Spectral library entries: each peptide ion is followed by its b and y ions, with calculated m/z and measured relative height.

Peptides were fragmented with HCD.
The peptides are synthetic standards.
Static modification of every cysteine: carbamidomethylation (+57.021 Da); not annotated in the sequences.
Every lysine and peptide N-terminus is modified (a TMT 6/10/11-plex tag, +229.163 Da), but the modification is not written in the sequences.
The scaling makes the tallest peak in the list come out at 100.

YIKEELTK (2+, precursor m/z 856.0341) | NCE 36
    Mz:376.276, intensity:90, id:y1
    Mz:393.234, intensity:100, id:b1
    Mz:477.323, intensity:63, id:y2
    Mz:496.813, intensity:9, id:b4²⁺
    Mz:506.318, intensity:50, id:b2
    Mz:561.334, intensity:25, id:b5²⁺
    Mz:590.407, intensity:64, id:y3
    Mz:603.379, intensity:32, id:y6²⁺
    Mz:617.876, intensity:13, id:b6²⁺
    Mz:659.921, intensity:56, id:y7²⁺
    Mz:668.400, intensity:12, id:b7²⁺
    Mz:719.450, intensity:60, id:y4
    Mz:848.493, intensity:63, id:y5
    Mz:863.576, intensity:61, id:b3
    Mz:992.618, intensity:66, id:b4
    Mz:1121.661, intensity:88, id:b5
    Mz:1205.751, intensity:63, id:y6
    Mz:1234.745, intensity:56, id:b6
    Mz:1318.835, intensity:52, id:y7
    Mz:1335.792, intensity:34, id:b7

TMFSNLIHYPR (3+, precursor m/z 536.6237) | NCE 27
    Mz:272.172, intensity:13, id:y2
    Mz:286.651, intensity:45, id:y4²⁺
    Mz:343.193, intensity:16, id:y5²⁺
    Mz:399.735, intensity:6, id:y6²⁺
    Mz:435.235, intensity:29, id:y3
    Mz:462.258, intensity:19, id:b2
    Mz:572.294, intensity:100, id:y4
    Mz:587.318, intensity:19, id:b8²⁺
    Mz:609.327, intensity:10, id:b3
    Mz:668.850, intensity:6, id:b9²⁺
    Mz:685.378, intensity:29, id:y5
    Mz:696.359, intensity:6, id:b4
    Mz:798.462, intensity:3, id:y6
    Mz:810.402, intensity:45, id:b5
    Mz:923.486, intensity:32, id:b6
    Mz:1036.570, intensity:13, id:b7

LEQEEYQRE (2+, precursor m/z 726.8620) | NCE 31
    Mz:148.060, intensity:11, id:y1
    Mz:304.162, intensity:15, id:y2
    Mz:343.254, intensity:72, id:b1
    Mz:432.220, intensity:12, id:y3
    Mz:472.297, intensity:75, id:b2
    Mz:595.283, intensity:73, id:y4
    Mz:600.355, intensity:26, id:b3
    Mz:653.335, intensity:89, id:b8²⁺
    Mz:724.326, intensity:51, id:y5
    Mz:729.398, intensity:74, id:b4
    Mz:853.369, intensity:13, id:y6
    Mz:858.441, intensity:100, id:b5
    Mz:981.427, intensity:30, id:y7
    Mz:1021.504, intensity:30, id:b6
    Mz:1110.470, intensity:30, id:y8
    Mz:1149.562, intensity:16, id:b7

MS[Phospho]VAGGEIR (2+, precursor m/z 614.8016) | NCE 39
    Mz:175.119, intensity:56, id:y1
    Mz:288.203, intensity:100, id:y2
    Mz:361.211, intensity:25, id:b1
    Mz:417.246, intensity:1, id:y3
    Mz:474.267, intensity:2, id:y4
    Mz:528.209, intensity:3, id:b2
    Mz:531.289, intensity:9, id:y5
    Mz:602.326, intensity:15, id:y6
    Mz:627.277, intensity:1, id:b3
    Mz:698.315, intensity:3, id:b4
    Mz:701.394, intensity:18, id:y7
    Mz:755.336, intensity:2, id:b5
    Mz:812.357, intensity:2, id:b6
    Mz:941.400, intensity:5, id:b7

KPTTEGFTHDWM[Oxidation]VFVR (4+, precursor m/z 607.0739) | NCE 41
    Mz:175.119, intensity:40, id:y1
    Mz:274.187, intensity:6, id:y2
    Mz:294.218, intensity:18, id:b1²⁺
    Mz:393.268, intensity:6, id:b3²⁺
    Mz:421.256, intensity:15, id:y3
    Mz:443.792, intensity:12, id:b4²⁺
    Mz:486.610, intensity:5, id:b9³⁺
    Mz:508.313, intensity:36, id:b5²⁺
    Mz:520.324, intensity:24, id:y4
    Mz:524.952, intensity:39, id:b10³⁺
    Mz:536.824, intensity:100, id:b6²⁺
    Mz:553.266, intensity:3, id:y8²⁺
    Mz:586.979, intensity:3, id:b11³⁺
    Mz:587.428, intensity:18, id:b1
    Mz:610.358, intensity:66, id:b7²⁺
    Mz:635.990, intensity:4, id:b12³⁺
    Mz:660.882, intensity:51, id:b8²⁺
    Mz:667.360, intensity:6, id:y5
    Mz:729.411, intensity:2, id:b9²⁺
    Mz:785.529, intensity:1, id:b3
    Mz:786.925, intensity:11, id:b10²⁺
    Mz:853.439, intensity:6, id:y6
    Mz:968.466, intensity:6, id:y7
    Mz:1015.619, intensity:2, id:b5
    Mz:1072.640, intensity:6, id:b6
    Mz:1105.525, intensity:1, id:y8
    Mz:1219.709, intensity:2, id:b7
    Mz:1320.756, intensity:1, id:b8

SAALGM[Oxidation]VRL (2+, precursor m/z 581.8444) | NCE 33
    Mz:288.203, intensity:20, id:y2
    Mz:317.202, intensity:60, id:b1
    Mz:387.271, intensity:20, id:y3
    Mz:388.239, intensity:40, id:b2
    Mz:459.276, intensity:80, id:b3
    Mz:516.297, intensity:80, id:b8²⁺
    Mz:572.361, intensity:90, id:b4
    Mz:591.328, intensity:20, id:y5
    Mz:629.382, intensity:100, id:b5
    Mz:704.412, intensity:20, id:y6
    Mz:775.449, intensity:30, id:y7
    Mz:776.417, intensity:70, id:b6
    Mz:846.487, intensity:20, id:y8
    Mz:875.486, intensity:30, id:b7

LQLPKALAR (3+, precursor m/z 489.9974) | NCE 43
    Mz:175.119, intensity:100, id:y1
    Mz:246.156, intensity:10, id:y2
    Mz:343.254, intensity:43, id:b1
    Mz:359.240, intensity:5, id:y3
    Mz:394.271, intensity:1, id:y5²⁺
    Mz:430.277, intensity:9, id:y4
    Mz:442.798, intensity:26, id:y6²⁺
    Mz:471.313, intensity:68, id:b2
    Mz:499.340, intensity:10, id:y7²⁺
    Mz:519.857, intensity:42, id:b5²⁺
    Mz:555.376, intensity:33, id:b6²⁺
    Mz:563.369, intensity:13, id:y8²⁺
    Mz:584.397, intensity:25, id:b3
    Mz:611.918, intensity:12, id:b7²⁺
    Mz:647.437, intensity:9, id:b8²⁺
    Mz:787.535, intensity:1, id:y5
    Mz:884.588, intensity:17, id:y6
    Mz:997.672, intensity:4, id:y7
    Mz:1125.731, intensity:2, id:y8

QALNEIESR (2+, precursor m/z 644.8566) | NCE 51
    Mz:175.119, intensity:72, id:y1
    Mz:262.151, intensity:91, id:y2
    Mz:358.229, intensity:100, id:b1
    Mz:391.194, intensity:6, id:y3
    Mz:429.266, intensity:99, id:b2
    Mz:504.278, intensity:13, id:y4
    Mz:542.350, intensity:48, id:b3
    Mz:633.320, intensity:2, id:y5
    Mz:656.393, intensity:52, id:b4
    Mz:747.363, intensity:2, id:y6
    Mz:785.435, intensity:16, id:b5
    Mz:860.447, intensity:3, id:y7
    Mz:931.484, intensity:2, id:y8

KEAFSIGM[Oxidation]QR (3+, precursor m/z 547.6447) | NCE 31
    Mz:175.119, intensity:44, id:y1
    Mz:294.218, intensity:23, id:b1²⁺
    Mz:303.178, intensity:12, id:y2
    Mz:358.739, intensity:89, id:b2²⁺
    Mz:394.258, intensity:70, id:b3²⁺
    Mz:467.792, intensity:46, id:b4²⁺
    Mz:507.234, intensity:15, id:y4
    Mz:511.308, intensity:76, id:b5²⁺
    Mz:567.850, intensity:58, id:b6²⁺
    Mz:587.428, intensity:3, id:b1
    Mz:596.361, intensity:100, id:b7²⁺
    Mz:620.318, intensity:8, id:y5
    Mz:669.878, intensity:47, id:b8²⁺
    Mz:707.350, intensity:23, id:y6
    Mz:733.908, intensity:29, id:b9²⁺
    Mz:787.508, intensity:2, id:b3
    Mz:854.419, intensity:18, id:y7
    Mz:925.456, intensity:16, id:y8
    Mz:934.576, intensity:3, id:b4
    Mz:1021.608, intensity:5, id:b5
    Mz:1054.499, intensity:7, id:y9

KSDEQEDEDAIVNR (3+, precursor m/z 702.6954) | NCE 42
    Mz:175.119, intensity:51, id:y1
    Mz:289.162, intensity:12, id:y2
    Mz:294.218, intensity:6, id:b1²⁺
    Mz:337.734, intensity:5, id:b2²⁺
    Mz:388.230, intensity:15, id:y3
    Mz:395.247, intensity:100, id:b3²⁺
    Mz:459.768, intensity:24, id:b4²⁺
    Mz:501.314, intensity:9, id:y4
    Mz:523.798, intensity:18, id:b5²⁺
    Mz:572.352, intensity:68, id:y5
    Mz:587.428, intensity:4, id:b1
    Mz:588.319, intensity:13, id:b6²⁺
    Mz:645.833, intensity:34, id:b7²⁺
    Mz:687.378, intensity:11, id:y6
    Mz:710.354, intensity:9, id:b8²⁺
    Mz:767.867, intensity:57, id:b9²⁺
    Mz:803.386, intensity:12, id:b10²⁺
    Mz:816.421, intensity:17, id:y7
    Mz:918.530, intensity:2, id:b4
    Mz:931.448, intensity:8, id:y8
    Mz:966.484, intensity:3, id:b13²⁺
    Mz:1046.588, intensity:1, id:b5
    Mz:1060.491, intensity:4, id:y9
    Mz:1188.549, intensity:2, id:y10
    Mz:1317.592, intensity:6, id:y11
    Mz:1432.619, intensity:1, id:y12
    Mz:1519.651, intensity:2, id:y13
    Mz:1534.727, intensity:1, id:b9

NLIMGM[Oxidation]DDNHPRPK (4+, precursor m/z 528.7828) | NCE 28
    Mz:344.213, intensity:13, id:b1
    Mz:363.745, intensity:13, id:y4²⁺
    Mz:376.276, intensity:5, id:y1
    Mz:432.274, intensity:8, id:y5²⁺
    Mz:452.229, intensity:10, id:y9³⁺
    Mz:457.297, intensity:100, id:b2
    Mz:471.237, intensity:21, id:y10³⁺
    Mz:473.328, intensity:5, id:y2
    Mz:489.296, intensity:15, id:y6²⁺
    Mz:514.917, intensity:28, id:y11³⁺
    Mz:546.809, intensity:15, id:y7²⁺
    Mz:570.381, intensity:77, id:b3
    Mz:604.323, intensity:38, id:y8²⁺
    Mz:677.840, intensity:15, id:y9²⁺
    Mz:701.422, intensity:10, id:b4
    Mz:706.351, intensity:69, id:y10²⁺
    Mz:758.443, intensity:10, id:b5
    Mz:771.871, intensity:44, id:y11²⁺

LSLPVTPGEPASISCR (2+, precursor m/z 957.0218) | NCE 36
    Mz:175.119, intensity:16, id:y1
    Mz:335.150, intensity:2, id:y2
    Mz:343.254, intensity:39, id:b1
    Mz:422.182, intensity:4, id:y3
    Mz:430.286, intensity:100, id:b2
    Mz:535.266, intensity:4, id:y4
    Mz:537.256, intensity:3, id:y10²⁺
    Mz:543.370, intensity:62, id:b3
    Mz:622.298, intensity:5, id:y5
    Mz:640.423, intensity:6, id:b4
    Mz:739.492, intensity:18, id:b5
    Mz:790.388, intensity:49, id:y7
    Mz:840.539, intensity:21, id:b6
    Mz:976.452, intensity:3, id:y9
    Mz:994.613, intensity:2, id:b8
    Mz:1073.504, intensity:30, id:y10
    Mz:1123.656, intensity:9, id:b9
    Mz:1174.552, intensity:6, id:y11
    Mz:1273.620, intensity:3, id:y12
    Mz:1370.673, intensity:34, id:y13
    Mz:1483.757, intensity:3, id:y14
    Mz:1570.789, intensity:4, id:y15

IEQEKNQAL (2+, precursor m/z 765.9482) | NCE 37
    Mz:343.254, intensity:56, id:b1
    Mz:472.297, intensity:50, id:b2
    Mz:543.832, intensity:22, id:b5²⁺
    Mz:600.355, intensity:24, id:b3
    Mz:600.853, intensity:40, id:b6²⁺
    Mz:664.882, intensity:100, id:b7²⁺
    Mz:700.401, intensity:54, id:b8²⁺
    Mz:729.398, intensity:29, id:b4
    Mz:802.498, intensity:23, id:y5
    Mz:931.541, intensity:19, id:y6
    Mz:1059.600, intensity:18, id:y7
    Mz:1188.642, intensity:31, id:y8